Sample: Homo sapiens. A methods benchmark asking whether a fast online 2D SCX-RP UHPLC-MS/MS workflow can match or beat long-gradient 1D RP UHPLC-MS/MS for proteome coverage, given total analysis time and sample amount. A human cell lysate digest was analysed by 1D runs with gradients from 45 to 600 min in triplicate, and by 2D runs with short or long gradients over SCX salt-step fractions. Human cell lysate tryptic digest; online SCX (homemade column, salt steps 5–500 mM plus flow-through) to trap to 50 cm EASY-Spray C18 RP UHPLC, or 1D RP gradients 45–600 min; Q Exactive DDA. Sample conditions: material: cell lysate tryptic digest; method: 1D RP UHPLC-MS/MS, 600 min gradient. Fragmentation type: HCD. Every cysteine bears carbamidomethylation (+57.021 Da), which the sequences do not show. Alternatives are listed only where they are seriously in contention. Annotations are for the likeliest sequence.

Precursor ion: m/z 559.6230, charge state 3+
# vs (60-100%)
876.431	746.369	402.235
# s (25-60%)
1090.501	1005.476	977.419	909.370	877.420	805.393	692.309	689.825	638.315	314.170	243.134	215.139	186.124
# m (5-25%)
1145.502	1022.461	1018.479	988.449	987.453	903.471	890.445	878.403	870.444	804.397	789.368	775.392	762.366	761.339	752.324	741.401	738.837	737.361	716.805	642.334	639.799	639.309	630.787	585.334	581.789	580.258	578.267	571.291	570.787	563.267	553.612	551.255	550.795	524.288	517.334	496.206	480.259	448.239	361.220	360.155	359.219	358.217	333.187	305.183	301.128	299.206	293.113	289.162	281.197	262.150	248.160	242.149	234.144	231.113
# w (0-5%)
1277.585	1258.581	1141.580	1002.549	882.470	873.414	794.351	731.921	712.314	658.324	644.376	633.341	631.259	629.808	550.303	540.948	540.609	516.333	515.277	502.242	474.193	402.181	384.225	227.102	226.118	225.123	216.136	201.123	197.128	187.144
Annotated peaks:
- 186.124: b2
- 216.136: y2-18
- 234.144: y2
- 281.197: b3-18
- 299.206: b3
- 305.183: y3
- 384.225: y4-18
- 402.235: y4
- 502.242: internal VMRD
- 515.277: b5
- 540.609: y14^3
- 540.948: y14^3 iso1
- 553.612: prec-18^3
- 581.789: y10^2
- 629.808: b11-17^2
- 630.787: y11-17^2
- 638.315: b11^2
- 639.309: y11^2
- 689.825: y12^2
- 737.361: y13-18^2
- 746.369: y13^2
- 804.397: y7
- 903.471: y8
- 987.453: b9-17
- 1002.549: y9
- 1258.581: b11-17
- 1277.585: y11
Top candidate: GKLTDCVVMRDPASK - very high, 98%
Formula: C69H121N21O23S2
Precursor error: +5.1 ppm
Intensity explained: 34%
Bonds covered: 11 of 14
Source protein: Heterogeneous nuclear ribonucleoproteins A2/B1 (HNRNPA2B1, P22626)
Organism: Homo sapiens
Residues whose order the peaks leave open: M9-D11, S14-K15